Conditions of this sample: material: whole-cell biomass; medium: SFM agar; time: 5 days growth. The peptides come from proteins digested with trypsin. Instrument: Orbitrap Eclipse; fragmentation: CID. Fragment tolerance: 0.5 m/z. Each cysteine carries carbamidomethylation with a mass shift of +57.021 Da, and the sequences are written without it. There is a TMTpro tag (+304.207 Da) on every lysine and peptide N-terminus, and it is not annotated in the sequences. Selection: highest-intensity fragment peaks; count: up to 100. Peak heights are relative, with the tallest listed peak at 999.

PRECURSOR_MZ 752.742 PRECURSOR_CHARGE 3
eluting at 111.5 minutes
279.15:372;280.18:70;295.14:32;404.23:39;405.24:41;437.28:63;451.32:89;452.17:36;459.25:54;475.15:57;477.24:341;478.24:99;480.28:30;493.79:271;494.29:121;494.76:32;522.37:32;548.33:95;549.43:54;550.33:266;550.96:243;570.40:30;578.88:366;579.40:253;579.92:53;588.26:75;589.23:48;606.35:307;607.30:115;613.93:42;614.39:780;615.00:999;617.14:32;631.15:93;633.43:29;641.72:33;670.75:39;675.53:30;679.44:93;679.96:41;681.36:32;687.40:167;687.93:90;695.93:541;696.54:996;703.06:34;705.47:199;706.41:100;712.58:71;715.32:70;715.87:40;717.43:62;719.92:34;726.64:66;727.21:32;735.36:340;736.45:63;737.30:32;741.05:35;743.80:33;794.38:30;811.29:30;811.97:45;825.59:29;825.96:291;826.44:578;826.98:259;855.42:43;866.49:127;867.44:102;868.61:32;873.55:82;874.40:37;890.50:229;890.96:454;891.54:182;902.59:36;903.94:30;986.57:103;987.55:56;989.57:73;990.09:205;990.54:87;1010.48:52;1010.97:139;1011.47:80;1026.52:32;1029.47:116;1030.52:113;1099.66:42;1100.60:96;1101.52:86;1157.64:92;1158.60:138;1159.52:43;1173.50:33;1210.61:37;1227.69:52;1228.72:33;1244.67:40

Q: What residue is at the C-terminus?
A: It is tyrosine (Y).

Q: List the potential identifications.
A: ATEVPAILGAYLFEPTPY, probability 0.99

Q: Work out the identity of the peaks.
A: 279.15 y(2)+ +PY; 866.49 y(7)+; 1029.47 y(8)+ +Y; 1100.60 y(9)+ +A; 1157.64 y(10)+ +G; 705.47 b(4)+; 873.55 b(6)+ +PA; 986.57 b(7)+ +I; 1099.66 b(8)+ +L; 578.88 b(9)++ +G; 1227.69 b(10)+ +A; 614.39 b(10)++; 695.93 b(11)++ +Y; 826.44 b(13)++ +LF; 890.96 b(14)++ +E; 735.36 y(6)-H2O+; 1011.47 y(8)-H2O+; 477.24 y(4)+ or b(2)+; 606.35 y(5)+ or b(3)+; 706.41 b(4)+ isotope; 736.45 y(6)-H2O+ isotope; 874.40 b(6)+ isotope; 987.55 b(7)+ isotope; 1228.72 b(10)+ isotope

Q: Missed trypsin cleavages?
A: No site was missed.